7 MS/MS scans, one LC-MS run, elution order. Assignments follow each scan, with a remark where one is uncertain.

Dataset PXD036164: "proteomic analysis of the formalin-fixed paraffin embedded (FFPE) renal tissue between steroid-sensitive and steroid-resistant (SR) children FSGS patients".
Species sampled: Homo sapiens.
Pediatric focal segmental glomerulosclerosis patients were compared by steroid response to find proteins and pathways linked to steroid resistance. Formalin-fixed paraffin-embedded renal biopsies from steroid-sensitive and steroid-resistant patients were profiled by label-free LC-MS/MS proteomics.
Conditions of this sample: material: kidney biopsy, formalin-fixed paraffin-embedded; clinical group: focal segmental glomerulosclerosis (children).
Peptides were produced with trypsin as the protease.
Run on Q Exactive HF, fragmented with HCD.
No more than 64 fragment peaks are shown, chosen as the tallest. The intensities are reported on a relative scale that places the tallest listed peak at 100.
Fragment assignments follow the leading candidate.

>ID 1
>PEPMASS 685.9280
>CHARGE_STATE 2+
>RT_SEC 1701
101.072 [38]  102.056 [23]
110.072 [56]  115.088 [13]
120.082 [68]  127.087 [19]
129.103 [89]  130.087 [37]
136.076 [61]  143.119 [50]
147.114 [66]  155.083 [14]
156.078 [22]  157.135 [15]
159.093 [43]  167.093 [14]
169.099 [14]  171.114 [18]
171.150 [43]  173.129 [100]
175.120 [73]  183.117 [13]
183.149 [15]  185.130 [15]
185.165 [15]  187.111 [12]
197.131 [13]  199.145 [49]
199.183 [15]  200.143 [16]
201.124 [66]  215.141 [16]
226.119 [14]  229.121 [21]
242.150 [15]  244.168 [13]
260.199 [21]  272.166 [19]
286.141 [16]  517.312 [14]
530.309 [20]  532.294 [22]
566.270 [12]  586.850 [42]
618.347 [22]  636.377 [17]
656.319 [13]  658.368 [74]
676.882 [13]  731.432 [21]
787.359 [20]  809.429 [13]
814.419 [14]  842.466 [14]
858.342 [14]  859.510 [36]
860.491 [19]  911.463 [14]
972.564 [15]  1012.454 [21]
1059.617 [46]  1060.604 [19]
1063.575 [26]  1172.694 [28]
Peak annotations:
immonium Q	101.072
immonium E	102.056
a2	171.150
y1	175.120
b2	199.145
y4	517.312
y9^2+	530.309
y10^2+	586.850
y5	618.347
y11^2+	636.377
y6	731.432
y7-NH3	842.466
y7	859.510
y9	1059.617
y10	1172.694
Putative peptide: VVISLQLTAEK[Methyl]R
P(correct): 0.65
Alternative assignments: VVISLQLTAE[Methyl]KR (0.25)
The site of the modification is ambiguous.
Observed mass: 1369.841 Da

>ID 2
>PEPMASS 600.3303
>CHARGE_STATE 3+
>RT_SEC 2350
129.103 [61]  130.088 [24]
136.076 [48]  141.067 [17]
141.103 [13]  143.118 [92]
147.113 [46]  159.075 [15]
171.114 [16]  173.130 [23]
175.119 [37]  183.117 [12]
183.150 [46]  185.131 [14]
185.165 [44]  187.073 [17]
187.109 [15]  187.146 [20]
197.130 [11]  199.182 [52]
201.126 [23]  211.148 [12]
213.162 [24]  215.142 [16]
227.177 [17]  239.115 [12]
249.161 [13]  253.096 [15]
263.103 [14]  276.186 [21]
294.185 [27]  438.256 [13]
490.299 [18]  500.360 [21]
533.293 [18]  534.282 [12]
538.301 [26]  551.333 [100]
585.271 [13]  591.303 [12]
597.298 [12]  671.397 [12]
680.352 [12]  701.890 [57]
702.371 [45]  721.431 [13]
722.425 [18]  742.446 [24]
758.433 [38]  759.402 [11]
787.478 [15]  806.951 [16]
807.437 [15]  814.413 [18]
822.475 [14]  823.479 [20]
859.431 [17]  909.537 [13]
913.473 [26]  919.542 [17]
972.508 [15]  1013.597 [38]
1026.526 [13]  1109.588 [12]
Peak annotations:
y1-H2O	129.103
y1-NH3	130.088
y1	147.113
a2	159.075
b2	187.073
y3^2+	197.130
y2	294.185
y4	490.299
b12-NH3^2+	597.298
y13^2+	701.890
y14^2+	758.433
y15^2+	806.951
Putative peptide: ADPLGLEAEK[Methyl]DGVPVFK
P(correct): 0.20
Alternative assignments: ADPLGLE[Methyl]AEKDGVPVFK (0.05); ADPLGLEAE[Methyl]KDGVPVFK (0.05); ADPLGLEAEKD[Methyl]GVPVFK (0.05); another sequence or form (0.65)
The site of the modification is ambiguous.
Observed mass: 1797.969 Da

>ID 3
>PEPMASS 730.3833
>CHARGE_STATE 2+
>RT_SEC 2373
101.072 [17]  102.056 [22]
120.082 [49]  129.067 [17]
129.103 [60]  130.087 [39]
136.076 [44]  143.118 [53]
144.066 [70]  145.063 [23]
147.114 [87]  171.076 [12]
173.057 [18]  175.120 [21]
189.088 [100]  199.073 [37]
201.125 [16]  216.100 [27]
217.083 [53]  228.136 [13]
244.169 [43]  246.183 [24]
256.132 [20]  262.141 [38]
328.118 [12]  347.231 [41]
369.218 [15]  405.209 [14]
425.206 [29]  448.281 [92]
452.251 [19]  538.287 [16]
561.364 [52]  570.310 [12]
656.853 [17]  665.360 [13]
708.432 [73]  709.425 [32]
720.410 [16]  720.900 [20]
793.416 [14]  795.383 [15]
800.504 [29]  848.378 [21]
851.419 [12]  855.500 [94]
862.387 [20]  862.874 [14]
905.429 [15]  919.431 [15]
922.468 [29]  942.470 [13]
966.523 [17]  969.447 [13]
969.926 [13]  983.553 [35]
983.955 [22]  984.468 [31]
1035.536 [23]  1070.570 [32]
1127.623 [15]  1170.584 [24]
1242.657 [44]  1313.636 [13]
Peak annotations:
immonium Q	101.072
immonium E	102.056
immonium F	120.082
y1-H2O	129.103
y1-NH3	130.087
immonium Y	136.076
y1	147.114
y2	262.141
b3	405.209
y3	425.206
y4	538.287
y10^2+	656.853
b5	665.360
b6	793.416
y6	795.383
b7-NH3	905.429
b7	922.468
y7	942.470
b8	1035.536
y9	1170.584
b10	1313.636
Putative peptide: FK[Methyl]DIFQEIYDK
P(correct): 0.85
Alternative assignments: another sequence or form (0.15)
Elemental formula: C70H102N14O20
Error: +8.6 ppm
Share of listed intensity explained: 30%
Backbone bonds with an ion: 10 of 10
Observed mass: 1458.752 Da

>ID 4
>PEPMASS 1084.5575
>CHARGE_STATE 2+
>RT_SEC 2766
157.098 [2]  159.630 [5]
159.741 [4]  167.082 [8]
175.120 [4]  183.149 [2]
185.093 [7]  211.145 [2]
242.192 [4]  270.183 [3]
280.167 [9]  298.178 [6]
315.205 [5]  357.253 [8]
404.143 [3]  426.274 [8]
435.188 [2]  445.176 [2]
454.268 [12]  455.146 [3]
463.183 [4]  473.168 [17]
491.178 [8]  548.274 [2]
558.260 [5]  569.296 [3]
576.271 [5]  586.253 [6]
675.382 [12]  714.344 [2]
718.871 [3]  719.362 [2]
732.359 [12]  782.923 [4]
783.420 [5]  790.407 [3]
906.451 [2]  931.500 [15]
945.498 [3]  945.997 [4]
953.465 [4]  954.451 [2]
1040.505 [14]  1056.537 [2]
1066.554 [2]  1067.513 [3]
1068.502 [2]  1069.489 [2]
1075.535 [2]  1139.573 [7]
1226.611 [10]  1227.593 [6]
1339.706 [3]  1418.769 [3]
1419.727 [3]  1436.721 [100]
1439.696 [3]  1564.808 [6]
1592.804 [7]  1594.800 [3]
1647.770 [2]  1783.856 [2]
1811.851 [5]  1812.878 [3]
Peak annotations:
int PS-CO	157.098
int PS-H2O	167.082
y1	175.120
int PL-CO	183.149
int PS	185.093
int PL	211.145
int PSL-H2O	280.167
int PSL	298.178
b3	404.143
int PSLK	426.274
a4	463.183
b4-H2O	473.168
b4	491.178
b5-H2O	586.253
y6	675.382
b6-H2O	714.344
y13^2+	718.871
b6	732.359
y14^2+	782.923
y14^2+ isotope	783.420
y7	790.407
y17^2+	931.500
y8	953.465
y9	1040.505
parent-H2O^2+	1075.535
y10	1139.573
y11	1226.611
y12	1339.706
y13-NH3	1419.727
y13	1436.721
y14	1564.808
Putative peptide: [Formyl]-YDPSLKPLSVSYDQATSLR
P(correct): 0.85
Alternative assignments: another sequence or form (0.15)
Elemental formula: C96H150N24O33
Error: +9.6 ppm
Share of listed intensity explained: 71%
Backbone bonds with an ion: 13 of 18
Observed mass: 2167.100 Da

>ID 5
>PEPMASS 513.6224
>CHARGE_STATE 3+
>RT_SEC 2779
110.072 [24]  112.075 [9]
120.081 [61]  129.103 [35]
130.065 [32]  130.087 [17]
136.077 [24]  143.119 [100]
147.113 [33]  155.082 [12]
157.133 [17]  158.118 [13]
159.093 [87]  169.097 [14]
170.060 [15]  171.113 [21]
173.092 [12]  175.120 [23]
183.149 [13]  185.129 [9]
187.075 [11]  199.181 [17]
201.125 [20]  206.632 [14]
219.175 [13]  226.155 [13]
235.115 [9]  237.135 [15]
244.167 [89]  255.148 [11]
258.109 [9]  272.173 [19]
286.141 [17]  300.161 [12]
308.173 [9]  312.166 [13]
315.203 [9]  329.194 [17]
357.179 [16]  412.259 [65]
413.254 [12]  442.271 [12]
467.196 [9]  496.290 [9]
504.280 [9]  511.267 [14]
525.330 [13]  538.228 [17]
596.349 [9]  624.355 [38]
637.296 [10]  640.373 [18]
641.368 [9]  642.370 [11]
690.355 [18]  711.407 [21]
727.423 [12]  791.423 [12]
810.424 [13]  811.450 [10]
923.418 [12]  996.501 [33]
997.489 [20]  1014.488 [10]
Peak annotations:
y1-H2O	129.103
y1-NH3	130.087
y1	147.113
immonium W	159.093
a2	173.092
y4^2+	206.632
y2-H2O	226.155
y2	244.167
y3	315.203
y4	412.259
b4-H2O	511.267
b5-H2O	624.355
y6	640.373
b5	642.370
y7	711.407
b6-H2O	810.424
b8-H2O	996.501
b8-NH3	997.489
Putative peptide: EAWK[Methyl]IWADIPAPK
P(correct): 0.65
Alternative assignments: E[Methyl]AWKIWADIPAPK (0.25); another sequence or form (0.10)
The site of the modification is ambiguous.
Observed mass: 1537.845 Da

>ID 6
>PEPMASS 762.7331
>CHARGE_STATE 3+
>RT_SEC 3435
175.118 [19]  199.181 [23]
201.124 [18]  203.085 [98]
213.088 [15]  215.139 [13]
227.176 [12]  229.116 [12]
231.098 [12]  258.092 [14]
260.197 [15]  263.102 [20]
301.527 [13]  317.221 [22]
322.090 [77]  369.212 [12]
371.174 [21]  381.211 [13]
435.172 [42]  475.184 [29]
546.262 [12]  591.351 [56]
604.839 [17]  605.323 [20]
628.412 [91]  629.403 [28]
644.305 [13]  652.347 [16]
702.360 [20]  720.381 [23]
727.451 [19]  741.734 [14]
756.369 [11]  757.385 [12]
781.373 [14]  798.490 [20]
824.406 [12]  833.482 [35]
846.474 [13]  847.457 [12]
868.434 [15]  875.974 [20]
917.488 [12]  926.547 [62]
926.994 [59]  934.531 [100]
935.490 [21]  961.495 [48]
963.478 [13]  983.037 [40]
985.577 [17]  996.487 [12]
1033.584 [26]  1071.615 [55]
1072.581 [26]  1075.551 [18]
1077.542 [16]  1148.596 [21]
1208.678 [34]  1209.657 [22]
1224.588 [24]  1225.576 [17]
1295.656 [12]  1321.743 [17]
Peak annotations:
b2-CH4SO	258.092
y2	260.197
y3	317.221
b2	322.090
int AVPT	369.212
b3-CH4SO	371.174
b3	435.172
y11^2+	604.839
y6	628.412
y16^2+	875.974
y17-H2O^2+	917.488
y18^2+	983.037
y10	1071.615
y11	1208.678
y12	1321.743
Putative peptide: [Carbamyl]-MM[Oxidation]ITSQDVLHSWAVPTLGLK
P(correct): 0.20
Alternative assignments: [Carbamyl]-M[Oxidation]MITSQDVLHSWAVPTLGLK (0.15); another sequence or form (0.65)
The site of the modification is ambiguous.
Observed mass: 2285.177 Da

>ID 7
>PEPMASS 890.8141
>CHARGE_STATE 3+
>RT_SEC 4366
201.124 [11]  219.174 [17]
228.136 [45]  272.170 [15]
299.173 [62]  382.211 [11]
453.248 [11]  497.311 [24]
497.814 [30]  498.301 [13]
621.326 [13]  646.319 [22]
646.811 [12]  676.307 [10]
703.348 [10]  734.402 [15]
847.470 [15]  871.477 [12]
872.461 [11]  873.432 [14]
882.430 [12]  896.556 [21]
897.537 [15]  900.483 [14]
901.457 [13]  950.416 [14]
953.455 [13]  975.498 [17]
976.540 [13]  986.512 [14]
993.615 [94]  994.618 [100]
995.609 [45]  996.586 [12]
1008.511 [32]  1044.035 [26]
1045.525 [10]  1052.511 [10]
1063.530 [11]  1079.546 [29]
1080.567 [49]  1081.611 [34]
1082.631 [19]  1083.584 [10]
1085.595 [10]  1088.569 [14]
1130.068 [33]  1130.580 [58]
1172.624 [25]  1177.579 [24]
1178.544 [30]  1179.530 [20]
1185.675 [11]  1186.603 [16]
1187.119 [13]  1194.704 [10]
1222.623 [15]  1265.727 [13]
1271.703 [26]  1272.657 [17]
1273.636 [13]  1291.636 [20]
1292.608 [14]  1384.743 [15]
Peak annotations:
b2	228.136
y2	272.170
b3	299.173
y16^2+	900.483
y8	986.512
y18^2+	1008.511
y19^2+	1044.035
y20^2+	1079.546
y9	1085.595
y21^2+	1130.068
y21^2+ isotope	1130.580
y10	1172.624
y11	1271.703
Putative peptide: INALTAASEAAC[Carbamidomethyl]LIVSVDETIK[Methyl]NPR
P(correct): 0.50
Alternative assignments: INALTAASEAAC[Carbamidomethyl]LIVSVDE[Methyl]TIKNPR (0.20); INALTAASEAAC[Carbamidomethyl]LIVSVD[Methyl]ETIKNPR (0.15); another sequence or form (0.15)
The site of the modification is ambiguous.
Observed mass: 2669.420 Da